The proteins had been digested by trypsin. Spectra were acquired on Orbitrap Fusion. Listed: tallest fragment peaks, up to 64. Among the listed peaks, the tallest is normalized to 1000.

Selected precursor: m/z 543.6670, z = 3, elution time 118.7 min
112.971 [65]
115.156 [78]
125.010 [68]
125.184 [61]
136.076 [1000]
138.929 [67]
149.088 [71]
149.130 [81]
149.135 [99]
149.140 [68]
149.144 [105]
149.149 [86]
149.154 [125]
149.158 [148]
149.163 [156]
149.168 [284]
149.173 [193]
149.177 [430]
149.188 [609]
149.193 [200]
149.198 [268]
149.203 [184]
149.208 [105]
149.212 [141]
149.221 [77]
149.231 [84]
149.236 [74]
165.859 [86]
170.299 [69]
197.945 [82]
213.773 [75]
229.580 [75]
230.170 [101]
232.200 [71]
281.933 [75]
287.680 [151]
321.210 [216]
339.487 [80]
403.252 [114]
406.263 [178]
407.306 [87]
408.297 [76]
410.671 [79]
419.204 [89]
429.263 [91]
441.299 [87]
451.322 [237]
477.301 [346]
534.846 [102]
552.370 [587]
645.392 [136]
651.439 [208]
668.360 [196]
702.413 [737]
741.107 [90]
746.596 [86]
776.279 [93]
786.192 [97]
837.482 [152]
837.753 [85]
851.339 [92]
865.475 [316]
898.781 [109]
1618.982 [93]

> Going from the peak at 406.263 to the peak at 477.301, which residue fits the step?
They sit 71.038 apart, and that matches alanine (A) (residue mass 71.037).

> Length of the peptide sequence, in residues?
Length: 10 residues.

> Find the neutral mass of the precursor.
1627.979 Da, obtained as 3 × (m/z − 1.00728).

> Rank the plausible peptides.
[TMTpro]-TAPAGYLVTK[TMTpro]
Conf.: 99%
Next best: n/a

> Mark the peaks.
y1+ at 451.32, y2+ at 552.37, y3+ at 651.44, b1+ at 406.26, b2+ at 477.30, b4+ at 645.39, b5+ at 702.41, b6+ at 865.48, a6+ at 837.48, imm(Y) at 136.08

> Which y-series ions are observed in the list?
y1, y2 and y3.

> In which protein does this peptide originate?
Protocadherin alpha C2 (Pcdhac2, Q91Y09), residues 596 to 605.